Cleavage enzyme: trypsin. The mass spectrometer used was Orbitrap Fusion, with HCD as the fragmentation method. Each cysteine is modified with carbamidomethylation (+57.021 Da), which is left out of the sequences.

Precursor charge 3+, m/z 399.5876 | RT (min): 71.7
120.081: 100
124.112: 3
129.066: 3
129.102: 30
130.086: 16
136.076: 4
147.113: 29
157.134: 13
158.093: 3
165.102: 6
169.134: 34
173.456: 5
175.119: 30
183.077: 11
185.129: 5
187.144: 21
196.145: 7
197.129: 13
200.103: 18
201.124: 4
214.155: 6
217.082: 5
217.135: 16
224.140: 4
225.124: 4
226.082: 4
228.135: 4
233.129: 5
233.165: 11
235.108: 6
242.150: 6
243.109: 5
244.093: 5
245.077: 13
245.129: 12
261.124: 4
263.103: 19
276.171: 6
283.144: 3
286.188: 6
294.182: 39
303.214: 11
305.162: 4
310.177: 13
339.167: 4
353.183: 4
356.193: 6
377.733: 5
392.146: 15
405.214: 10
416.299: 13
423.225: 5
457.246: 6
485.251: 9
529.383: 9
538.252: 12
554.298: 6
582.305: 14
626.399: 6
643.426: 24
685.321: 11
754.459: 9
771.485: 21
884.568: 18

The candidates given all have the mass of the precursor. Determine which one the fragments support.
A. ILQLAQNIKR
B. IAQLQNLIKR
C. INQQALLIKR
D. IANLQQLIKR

Which one? B, IAQLQNLIKR.

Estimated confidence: confident
Explained peaks: 175.119 -> y(1), 643.426 -> y(5), 771.485 -> y(6), 884.568 -> y(7), 157.134 -> a(2), 416.299 -> y(3), 303.214 -> y(2), 754.459 -> y(6)-NH3, 529.383 -> y(4), 286.188 -> y(2)-NH3, 356.193 -> int LQN, 626.399 -> y(5)-NH3, 377.733 -> y(6)-NH3++, 185.129 -> b(2), 158.093 -> y(1)-NH3